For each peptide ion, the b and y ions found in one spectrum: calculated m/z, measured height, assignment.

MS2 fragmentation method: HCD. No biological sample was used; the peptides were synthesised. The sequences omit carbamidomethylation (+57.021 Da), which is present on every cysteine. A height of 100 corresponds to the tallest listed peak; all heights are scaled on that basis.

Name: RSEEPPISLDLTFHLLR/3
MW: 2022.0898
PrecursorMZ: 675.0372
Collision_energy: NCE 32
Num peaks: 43
175.119 13 y1
244.140 1 b2
251.616 3 b4++
269.677 12 y4++
288.203 11 y2
300.143 35 b5++
343.211 11 y5++
348.669 34 b6++
373.183 7 b3
393.735 10 y6++
401.287 18 y3
405.211 5 b7++
448.727 17 b8++
450.277 15 y7++
502.226 100 b4
505.269 2 b9++
507.790 8 y8++
538.346 36 y4
562.783 5 b10++
564.332 7 y9++
599.278 69 b5
607.848 8 y10++
619.325 2 b11++
669.849 5 b12++
685.414 45 y5
712.917 1 y12++
761.443 8 y13++
786.462 65 y6
809.415 47 b7
811.912 5 b14++
868.454 6 b15++
896.447 30 b8
899.546 30 y7
1009.531 5 b9
1014.573 52 y8
1124.558 35 b10
1127.657 13 y9
1214.689 36 y10
1237.642 3 b11
1327.773 4 y11
1338.690 2 b12
1424.826 2 y12
1485.758 3 b13

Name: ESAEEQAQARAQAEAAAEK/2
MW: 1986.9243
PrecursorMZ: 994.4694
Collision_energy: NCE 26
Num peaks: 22
147.113 14 y1
276.155 68 y2
347.193 80 y3
418.230 62 y4
489.267 63 y5
689.346 21 y7
721.871 68 y14++
750.340 13 b14++
785.858 23 b15++
786.392 66 y15++
821.377 53 b16++
856.895 36 b17++
873.358 14 b8
886.432 46 y17++
921.417 100 b18++
929.948 58 y18++
1115.580 19 y11
1299.592 20 b12
1370.630 14 b13
1499.672 52 b14
1641.746 36 b16
1712.783 18 b17

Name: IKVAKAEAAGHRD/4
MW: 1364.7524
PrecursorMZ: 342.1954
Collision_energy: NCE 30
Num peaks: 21
214.106 27 y3++
242.186 5 b2
242.617 16 y4++
278.135 28 y5++
290.146 17 y2
313.654 31 y6++
318.830 5 y9+++
342.509 19 y10+++
375.532 10 y11+++
378.175 8 y7++
413.694 24 y8++
418.230 14 y12+++
427.205 24 y3
477.741 34 y9++
484.226 100 y4
513.260 53 y10++
555.263 80 y5
562.794 27 y11++
626.300 71 y6
755.343 40 y7
826.380 61 y8